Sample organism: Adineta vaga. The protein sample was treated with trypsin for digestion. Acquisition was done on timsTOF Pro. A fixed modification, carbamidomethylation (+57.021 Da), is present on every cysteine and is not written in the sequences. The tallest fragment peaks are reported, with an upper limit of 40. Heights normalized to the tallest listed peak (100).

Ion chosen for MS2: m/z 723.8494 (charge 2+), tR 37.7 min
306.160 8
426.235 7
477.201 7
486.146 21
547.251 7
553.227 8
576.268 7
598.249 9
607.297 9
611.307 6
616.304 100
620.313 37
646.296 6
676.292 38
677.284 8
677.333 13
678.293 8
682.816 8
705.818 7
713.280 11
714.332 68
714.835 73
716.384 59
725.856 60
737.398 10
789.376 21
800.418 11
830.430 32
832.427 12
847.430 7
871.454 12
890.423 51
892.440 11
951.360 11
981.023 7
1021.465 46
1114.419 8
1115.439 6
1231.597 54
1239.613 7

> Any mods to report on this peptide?
No, nothing to report.

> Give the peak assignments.
547.251: y4+, 676.292: y5+ +E, 789.376: y6+ +L, 890.423: y7+ +T, 1021.465: y8+ +M, 1231.597: y10+ +PI, 616.304: y10++, 426.235: b4+, 607.297: y10-H2O++

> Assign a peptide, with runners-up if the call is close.
SQPIMTLEEQDR
How sure: 99%